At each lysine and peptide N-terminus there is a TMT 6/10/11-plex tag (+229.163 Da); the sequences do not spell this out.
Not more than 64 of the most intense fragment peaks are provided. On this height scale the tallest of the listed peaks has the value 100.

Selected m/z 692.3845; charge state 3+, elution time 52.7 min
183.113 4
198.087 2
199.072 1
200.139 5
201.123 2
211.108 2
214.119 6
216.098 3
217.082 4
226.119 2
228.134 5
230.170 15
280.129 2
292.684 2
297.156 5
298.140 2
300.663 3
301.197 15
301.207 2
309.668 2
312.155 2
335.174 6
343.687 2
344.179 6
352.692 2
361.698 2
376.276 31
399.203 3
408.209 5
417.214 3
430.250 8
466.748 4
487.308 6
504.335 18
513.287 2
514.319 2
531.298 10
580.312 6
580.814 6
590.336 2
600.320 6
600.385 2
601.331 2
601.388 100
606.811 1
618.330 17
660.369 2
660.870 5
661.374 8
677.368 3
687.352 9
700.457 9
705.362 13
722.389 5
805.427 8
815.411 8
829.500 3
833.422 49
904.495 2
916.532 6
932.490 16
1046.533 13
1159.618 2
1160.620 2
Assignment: AETSSQVNLSEVPQK 0.99
Error: +0.2 ppm
Matched intensity: 82%
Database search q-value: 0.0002
Marked peaks:
ion	m/z
y1	376.276
y2	504.335
y3	601.388
y3 2+	301.197
y4	700.457
y5	829.500
y6	916.532
b1	301.207
b2	430.250
b3	531.298
b4	618.330
b5	705.362
b6	833.422
b7	932.490
b8	1046.533
b9	1159.618
y2-NH3	487.308
y3-NH3 2+	292.684
b3-H2O	513.287
b4-H2O	600.320
b5-H2O	687.352
b6-H2O	815.411
a4	590.336
a5	677.368
a6	805.427
a7	904.495
internal LS-H2O	183.113
internal SQ-H2O	198.087
internal SE-H2O	199.072
internal QV-CO	200.139
internal LS	201.123
internal VN	214.119
internal SQ	216.098
internal SE	217.082
internal PQ	226.119
internal QV	228.134
cleaved tag	230.170
b9 13C	1160.620

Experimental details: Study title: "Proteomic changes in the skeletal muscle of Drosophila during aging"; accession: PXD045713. Biological source: Drosophila melanogaster. Sample details: run type: fraction series; strain: w1118; material: thorax (skeletal muscle), male; mixed conditions: age 1 week and 8 weeks; fraction: 9. The protease here was trypsin. Spectra were recorded on Orbitrap Fusion using HCD fragmentation.